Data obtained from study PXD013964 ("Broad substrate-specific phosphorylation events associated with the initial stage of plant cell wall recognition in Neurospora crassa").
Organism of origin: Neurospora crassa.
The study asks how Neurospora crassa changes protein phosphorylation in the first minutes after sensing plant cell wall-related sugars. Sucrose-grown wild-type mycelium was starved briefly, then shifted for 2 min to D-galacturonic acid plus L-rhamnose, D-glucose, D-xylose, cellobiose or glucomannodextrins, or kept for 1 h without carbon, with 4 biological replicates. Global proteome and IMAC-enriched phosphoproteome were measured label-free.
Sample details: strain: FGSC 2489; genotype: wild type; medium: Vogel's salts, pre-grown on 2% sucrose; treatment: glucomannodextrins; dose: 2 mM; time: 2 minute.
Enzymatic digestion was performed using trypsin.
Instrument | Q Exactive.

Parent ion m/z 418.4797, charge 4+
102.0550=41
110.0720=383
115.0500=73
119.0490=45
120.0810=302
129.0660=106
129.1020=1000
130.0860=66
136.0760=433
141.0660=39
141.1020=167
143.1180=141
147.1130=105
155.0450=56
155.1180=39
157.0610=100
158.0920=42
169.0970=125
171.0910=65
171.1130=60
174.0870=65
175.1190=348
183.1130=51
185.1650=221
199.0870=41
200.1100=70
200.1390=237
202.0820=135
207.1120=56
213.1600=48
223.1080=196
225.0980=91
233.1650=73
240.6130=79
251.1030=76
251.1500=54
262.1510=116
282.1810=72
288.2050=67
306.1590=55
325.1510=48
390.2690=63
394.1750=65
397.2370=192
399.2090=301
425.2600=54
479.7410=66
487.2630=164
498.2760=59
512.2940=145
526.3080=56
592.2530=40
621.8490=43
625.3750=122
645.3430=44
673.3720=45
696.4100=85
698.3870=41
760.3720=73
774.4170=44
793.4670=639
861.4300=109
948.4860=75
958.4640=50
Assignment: NSNISYAKPALIHSR
Conf.: 99%
Also possible: none
Mods: none
Monoisotopic mass: 1669.8900 Da
Precursor mass error: -0.2 ppm
Backbone bonds with an ion: 9 of 14
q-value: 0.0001
From protein: Tryptophan--tRNA ligase, cytoplasmic (trp-5, Q1K6W9)
Location: 283-297
Neutral mass: 1669.890 Da
Stretches of unproven order: N1-S2, N3-I4, S5-K8
Assigned peaks: y7+ 793.47; imm Y 136.08; imm H 110.07; y1+ 175.12; y3+ 399.21; y7++ 397.24; y4+ 512.29; b2+ 202.08; y5+ 625.38; y2+ 262.15; y6+ 696.41; PAL internal 282.18; y3++ 200.11; a2+ 174.09; b9-NH3+ 958.46; y11++ 621.85; y1-NH3+ 158.09